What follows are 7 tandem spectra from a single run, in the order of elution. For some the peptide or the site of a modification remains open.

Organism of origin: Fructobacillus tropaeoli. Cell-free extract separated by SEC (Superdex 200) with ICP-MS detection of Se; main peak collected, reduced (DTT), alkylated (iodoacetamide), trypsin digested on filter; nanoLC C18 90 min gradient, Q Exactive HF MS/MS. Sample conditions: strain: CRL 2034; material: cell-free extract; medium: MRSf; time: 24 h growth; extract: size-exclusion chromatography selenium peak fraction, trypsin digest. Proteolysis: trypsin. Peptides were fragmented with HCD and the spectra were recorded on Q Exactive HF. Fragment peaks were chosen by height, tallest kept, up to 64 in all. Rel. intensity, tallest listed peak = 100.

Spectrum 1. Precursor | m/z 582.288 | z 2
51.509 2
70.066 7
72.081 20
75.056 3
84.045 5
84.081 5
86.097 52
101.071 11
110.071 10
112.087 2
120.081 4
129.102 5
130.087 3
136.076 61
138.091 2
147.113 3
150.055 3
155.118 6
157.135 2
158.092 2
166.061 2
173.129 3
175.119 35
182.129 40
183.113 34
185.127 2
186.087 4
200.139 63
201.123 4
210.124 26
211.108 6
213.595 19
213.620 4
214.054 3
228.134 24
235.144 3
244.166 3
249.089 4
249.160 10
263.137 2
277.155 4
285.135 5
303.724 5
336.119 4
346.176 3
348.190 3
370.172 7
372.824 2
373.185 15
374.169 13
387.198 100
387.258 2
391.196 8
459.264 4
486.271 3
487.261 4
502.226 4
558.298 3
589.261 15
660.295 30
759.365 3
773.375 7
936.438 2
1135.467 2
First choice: QVYLASDPDR
Assignment confidence: confident
Annotated peaks:
70.066: immonium P
72.081: immonium V
84.045: immonium Q-NH3
86.097: immonium L/I
101.071: a(1)
112.087: immonium R-NH3
136.076: immonium Y
157.135: internal LA-CO
158.092: y(1)-NH3
175.119: y(1)
185.127: internal LA
200.139: a(2)
210.124: b(2)-H2O
211.108: b(2)-NH3
228.134: b(2)
235.144: internal VY-CO
249.160: internal YL-CO
263.137: internal VY
277.155: internal YL
348.190: internal YLA
370.172: y(3)-NH3
373.185: b(3)-H2O
374.169: b(3)-NH3
387.198: y(3)
391.196: b(3)
486.271: b(4)-H2O
502.226: y(4)
589.261: y(5)
660.295: y(6)
759.365: b(7)-H2O
773.375: y(7)
936.438: y(8)

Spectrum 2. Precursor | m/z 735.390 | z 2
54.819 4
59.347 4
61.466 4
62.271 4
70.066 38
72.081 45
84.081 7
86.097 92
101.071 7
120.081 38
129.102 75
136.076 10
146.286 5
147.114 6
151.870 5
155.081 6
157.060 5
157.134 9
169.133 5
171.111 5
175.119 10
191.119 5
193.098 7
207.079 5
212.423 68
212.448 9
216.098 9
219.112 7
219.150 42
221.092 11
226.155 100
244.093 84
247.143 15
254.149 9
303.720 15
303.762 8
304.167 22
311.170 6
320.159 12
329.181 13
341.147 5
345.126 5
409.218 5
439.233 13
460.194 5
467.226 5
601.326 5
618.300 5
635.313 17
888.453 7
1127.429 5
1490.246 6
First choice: GDAIPKPGVPESFR
Assignment confidence: probable
Annotated peaks:
70.066: immonium P
72.081: immonium V
84.081: immonium K-NH3
86.097: immonium L/I
120.081: immonium F
175.119: y(1)
216.098: a(3)
244.093: b(3)
254.149: internal PGV
409.218: y(3)
635.313: y(5)
888.453: y(8)

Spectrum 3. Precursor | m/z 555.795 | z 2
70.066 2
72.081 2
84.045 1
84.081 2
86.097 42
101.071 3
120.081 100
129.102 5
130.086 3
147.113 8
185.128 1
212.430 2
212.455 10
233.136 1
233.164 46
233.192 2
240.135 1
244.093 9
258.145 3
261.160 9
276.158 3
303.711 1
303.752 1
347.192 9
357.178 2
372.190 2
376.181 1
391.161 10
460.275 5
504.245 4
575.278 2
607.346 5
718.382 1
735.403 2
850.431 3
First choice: FLDQFLAEK
Assignment confidence: confident
Annotated peaks:
84.045: immonium E-H2O
84.081: immonium K-NH3
86.097: immonium L/I
101.071: immonium Q
120.081: immonium F
129.102: y(1)-H2O
130.086: y(1)-NH3
147.113: y(1)
185.128: internal LA
233.164: a(2)
244.093: internal DQ
258.145: y(2)-H2O
261.160: b(2)
276.158: y(2)
347.192: y(3)
357.178: internal LDQ
391.161: internal DQF
460.275: y(4)
504.245: b(4)
607.346: y(5)
718.382: y(6)-NH3
735.403: y(6)
850.431: y(7)

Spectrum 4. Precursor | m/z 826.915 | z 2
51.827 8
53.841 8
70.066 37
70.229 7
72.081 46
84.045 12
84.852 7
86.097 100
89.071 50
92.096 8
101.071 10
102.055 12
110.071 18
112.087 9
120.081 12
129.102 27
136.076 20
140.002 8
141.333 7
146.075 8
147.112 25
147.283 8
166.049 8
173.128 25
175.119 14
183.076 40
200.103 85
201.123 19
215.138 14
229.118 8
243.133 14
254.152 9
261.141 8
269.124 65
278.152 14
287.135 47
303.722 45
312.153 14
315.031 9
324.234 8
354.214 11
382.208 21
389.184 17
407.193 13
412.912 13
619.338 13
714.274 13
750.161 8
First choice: AQSIEYGLGDLVEMK
Assignment confidence: probable
Annotated peaks:
72.081: immonium V
84.045: immonium E-H2O
86.097: immonium L/I
101.071: immonium Q
102.055: immonium E
129.102: y(1)-H2O
136.076: immonium Y
147.112: y(1)
173.128: internal SI-CO
183.076: b(2)-NH3
200.103: b(2)
201.123: internal SI
215.138: internal IE-CO
229.118: internal DL
243.133: internal IE
269.124: b(3)-H2O
278.152: y(2)
287.135: b(3)
382.208: b(4)-H2O
389.184: y(3)-H2O
407.193: y(3)
619.338: y(5)

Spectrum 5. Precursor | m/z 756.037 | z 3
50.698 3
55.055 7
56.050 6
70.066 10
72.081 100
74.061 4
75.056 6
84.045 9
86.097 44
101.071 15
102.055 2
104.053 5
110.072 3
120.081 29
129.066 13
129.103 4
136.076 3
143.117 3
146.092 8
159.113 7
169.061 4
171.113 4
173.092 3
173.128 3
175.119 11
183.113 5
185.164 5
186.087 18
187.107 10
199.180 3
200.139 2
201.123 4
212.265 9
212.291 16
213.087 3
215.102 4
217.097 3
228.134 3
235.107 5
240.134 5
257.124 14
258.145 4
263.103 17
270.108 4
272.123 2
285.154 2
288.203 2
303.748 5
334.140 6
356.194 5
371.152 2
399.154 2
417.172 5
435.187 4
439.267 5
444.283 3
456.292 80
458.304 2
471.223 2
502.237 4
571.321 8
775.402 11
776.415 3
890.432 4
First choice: FDATETGISVAGQVDGFDPALR
Assignment confidence: probable
Annotated peaks:
70.066: immonium P
72.081: immonium V
74.061: immonium T
84.045: immonium E-H2O
86.097: immonium L/I
101.071: immonium Q
102.055: immonium E
120.081: immonium F
129.066: internal AG
143.117: internal GI-CO
159.113: internal SV-CO
171.113: internal GI
173.092: internal AT
173.128: internal IS-CO
175.119: y(1)
183.113: internal IS-H2O
186.087: internal GQ
187.107: internal SV
200.139: internal QV-CO
201.123: internal IS
213.087: internal DP
215.102: internal VD
228.134: internal QV
235.107: a(2)
240.134: internal GIS-H2O
257.124: internal AGQ
258.145: internal GIS
263.103: b(2)
272.123: internal VDG
285.154: internal GQV
288.203: y(2)
334.140: b(3)
356.194: internal VAGQ
417.172: b(4)-H2O
435.187: b(4)
439.267: y(4)-NH3
456.292: y(4)
571.321: y(5)
775.402: y(7)
890.432: y(8)

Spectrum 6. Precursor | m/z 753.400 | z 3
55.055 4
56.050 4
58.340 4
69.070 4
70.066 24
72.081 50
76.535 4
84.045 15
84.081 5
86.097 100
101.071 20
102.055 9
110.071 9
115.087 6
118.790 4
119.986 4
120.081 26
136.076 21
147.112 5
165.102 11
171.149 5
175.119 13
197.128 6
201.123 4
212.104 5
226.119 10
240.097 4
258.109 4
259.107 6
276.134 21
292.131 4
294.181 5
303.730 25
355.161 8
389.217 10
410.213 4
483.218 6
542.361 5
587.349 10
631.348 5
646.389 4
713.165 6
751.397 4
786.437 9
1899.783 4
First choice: FQLLEM[Oxidation]PQEQVIAQGLIER
Assignment confidence: probable
Annotated peaks:
70.066: immonium P
72.081: immonium V
84.045: immonium E-H2O
86.097: immonium L/I
101.071: immonium Q
102.055: immonium E
120.081: immonium F
175.119: y(1)
226.119: internal PQ
240.097: internal QE-H2O
258.109: internal QE
259.107: b(2)-NH3
276.134: b(2)
294.181: y(5)(2+)
355.161: internal PQE
389.217: b(3)
483.218: internal PQEQ
587.349: y(5)
631.348: b(5)
786.437: y(7)

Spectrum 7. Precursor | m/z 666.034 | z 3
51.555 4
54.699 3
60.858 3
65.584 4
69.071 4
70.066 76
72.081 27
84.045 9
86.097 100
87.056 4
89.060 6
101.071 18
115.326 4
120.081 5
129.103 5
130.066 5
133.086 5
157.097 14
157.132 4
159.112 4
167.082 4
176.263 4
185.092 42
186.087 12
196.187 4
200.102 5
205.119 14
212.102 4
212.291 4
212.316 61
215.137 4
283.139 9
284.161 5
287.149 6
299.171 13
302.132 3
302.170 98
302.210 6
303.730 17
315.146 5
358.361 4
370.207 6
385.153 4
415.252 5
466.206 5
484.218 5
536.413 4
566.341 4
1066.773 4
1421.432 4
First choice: QWSVLNLAAQTALGQIPSV
Assignment confidence: possible
Annotated peaks:
70.066: immonium P
72.081: immonium V
84.045: immonium Q-NH3
86.097: immonium L/I
87.056: immonium N
101.071: a(1)
157.097: internal PS-CO
167.082: internal PS-H2O
185.092: internal PS
186.087: internal GQ
200.102: internal AQ
205.119: y(2)
284.161: y(3)-H2O
287.149: a(2)
299.171: internal NLA
302.170: y(3)
315.146: b(2)
370.207: internal NLAA
385.153: b(3)-NH3
415.252: y(4)
484.218: b(4)-NH3